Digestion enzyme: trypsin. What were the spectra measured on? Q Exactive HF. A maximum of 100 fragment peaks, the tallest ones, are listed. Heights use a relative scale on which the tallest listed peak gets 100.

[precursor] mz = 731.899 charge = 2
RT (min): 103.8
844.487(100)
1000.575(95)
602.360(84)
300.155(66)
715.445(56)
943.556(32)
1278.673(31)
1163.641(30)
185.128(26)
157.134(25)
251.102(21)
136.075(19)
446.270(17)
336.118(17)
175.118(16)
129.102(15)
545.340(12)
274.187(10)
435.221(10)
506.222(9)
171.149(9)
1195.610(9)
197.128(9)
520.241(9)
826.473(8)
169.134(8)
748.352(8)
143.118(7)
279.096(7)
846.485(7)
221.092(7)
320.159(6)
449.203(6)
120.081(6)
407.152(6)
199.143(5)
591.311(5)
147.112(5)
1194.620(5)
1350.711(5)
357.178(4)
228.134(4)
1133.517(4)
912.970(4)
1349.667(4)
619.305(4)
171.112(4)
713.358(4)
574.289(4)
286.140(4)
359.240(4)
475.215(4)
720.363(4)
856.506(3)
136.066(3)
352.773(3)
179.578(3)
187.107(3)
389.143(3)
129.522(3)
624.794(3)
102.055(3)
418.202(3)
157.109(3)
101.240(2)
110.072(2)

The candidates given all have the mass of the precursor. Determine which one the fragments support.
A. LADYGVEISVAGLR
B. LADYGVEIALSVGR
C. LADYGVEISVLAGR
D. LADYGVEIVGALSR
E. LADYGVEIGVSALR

Answer: E (LADYGVEIGVSALR).

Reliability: 0.99
Identified fragments: E immonium 102.06, Y immonium 136.08, IG-CO internal 143.12, y1-H2O 157.11, a2 157.13, IG internal 171.11, y1 175.12, b2 185.13, VS internal 187.11, YG internal 221.09, DY-CO internal 251.10, DY internal 279.10, GVE internal 286.14, b3 300.16, YGV internal 320.16, DYG internal 336.12, y3 359.24, y4 446.27, YGVE internal 449.20, b5 520.24, y5 545.34, a6 591.31, y6 602.36, b6 619.31, y7 715.45, b7 748.35, y8-H2O 826.47, y8 844.49, y9 943.56, y10 1000.58, y11 1163.64, y12 1278.67